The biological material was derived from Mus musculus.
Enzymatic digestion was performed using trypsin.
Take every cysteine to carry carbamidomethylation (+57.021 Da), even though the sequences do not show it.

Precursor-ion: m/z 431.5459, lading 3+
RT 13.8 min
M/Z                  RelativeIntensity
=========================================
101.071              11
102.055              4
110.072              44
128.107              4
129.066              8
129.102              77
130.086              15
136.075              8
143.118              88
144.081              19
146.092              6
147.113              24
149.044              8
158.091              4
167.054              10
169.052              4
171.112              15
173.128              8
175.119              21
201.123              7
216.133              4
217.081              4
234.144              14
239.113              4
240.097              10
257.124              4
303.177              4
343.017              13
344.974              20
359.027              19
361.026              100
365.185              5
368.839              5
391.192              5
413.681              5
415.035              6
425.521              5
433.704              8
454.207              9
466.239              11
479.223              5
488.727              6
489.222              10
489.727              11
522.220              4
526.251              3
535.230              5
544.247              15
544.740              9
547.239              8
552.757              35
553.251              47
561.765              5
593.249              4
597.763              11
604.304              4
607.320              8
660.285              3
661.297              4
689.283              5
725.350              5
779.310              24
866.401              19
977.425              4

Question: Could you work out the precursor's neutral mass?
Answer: It is 1291.616 Da, since (m/z − 1.00728) × 3 gives that value.

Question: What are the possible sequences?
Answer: AVQQSGDKNMSK
Probability correct: 99%

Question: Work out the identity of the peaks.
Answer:
- 101.071: imm(Q)
- 129.102: y1-H2O
- 130.086: y1-NH3
- 143.118: a2
- 147.113: y1
- 171.112: b2
- 216.133: y2-H2O
- 234.144: y2
- 365.185: y3
- 433.704: y8 2+
- 479.223: y4
- 488.727: y9-H2O 2+
- 489.222: y9-NH3 2+
- 489.727: y9-NH3 2+ isotope
- 552.757: y10-H2O 2+
- 553.251: y10-NH3 2+
- 561.765: y10 2+
- 607.320: y5
- 866.401: y8
- 977.425: y9-NH3

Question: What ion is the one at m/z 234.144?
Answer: m/z 234.144, ion y2, the last 2 residues (SK), charge 1+.

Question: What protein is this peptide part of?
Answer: UPF0729 protein C18orf32 homolog (Q91WE4), residues 36 to 47.

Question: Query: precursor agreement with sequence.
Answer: Calc. m/z 431.5470, error -2.5 ppm.

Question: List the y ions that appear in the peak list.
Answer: y1, y2, y3, y4, y5, y8 and y10.